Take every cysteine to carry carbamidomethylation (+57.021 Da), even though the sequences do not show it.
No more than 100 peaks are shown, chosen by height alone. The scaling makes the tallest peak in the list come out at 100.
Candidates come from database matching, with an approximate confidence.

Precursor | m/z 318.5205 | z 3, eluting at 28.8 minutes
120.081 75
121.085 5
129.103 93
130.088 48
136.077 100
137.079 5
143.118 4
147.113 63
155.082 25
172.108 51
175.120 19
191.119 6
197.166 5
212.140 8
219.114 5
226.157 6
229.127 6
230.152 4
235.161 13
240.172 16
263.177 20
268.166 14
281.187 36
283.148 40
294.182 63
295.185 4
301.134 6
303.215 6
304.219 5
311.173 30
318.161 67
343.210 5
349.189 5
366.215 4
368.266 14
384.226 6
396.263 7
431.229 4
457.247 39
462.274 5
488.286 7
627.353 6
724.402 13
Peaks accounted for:
mz,ion
147.113,y1 +K
294.182,y2 +F
457.247,y3 +Y
229.127,y3^2
627.353,y5 +GI
724.402,y6 +P
230.152,b2 +TK
384.226,b4 +PG
129.103,y1-18
130.088,y1-17
212.140,b2-18
366.215,b4-18
155.082,int. PG
226.157,int. KP
268.166,int. PGI
396.263,int. KPGI
431.229,int. PGIY
120.081,imm(F)
136.077,imm(Y)
121.085,imm(F) isotope
137.079,imm(Y) isotope
295.185,y2 isotope
Candidate peptides:
1) TKPGIYFK	near certain, 99%
Modified residues: none; Molecular formula: C47H72N10O11; Monoisotopic mass: 952.5382 Da; Error: +1.5 ppm; Intensity explained: 62%; Bonds covered: 6 of 7; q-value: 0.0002; Taxon: Brucella abortus; Neutral mass: 952.540 Da; Residues the ladder does not order: T1-K2

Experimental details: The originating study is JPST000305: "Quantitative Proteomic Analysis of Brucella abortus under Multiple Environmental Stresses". This one is from Brucella abortus. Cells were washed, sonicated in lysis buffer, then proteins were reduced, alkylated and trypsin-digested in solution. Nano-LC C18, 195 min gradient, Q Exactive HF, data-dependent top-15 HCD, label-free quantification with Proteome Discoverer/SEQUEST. Sample details: strain: 104-M; material: cells. Protease used: trypsin.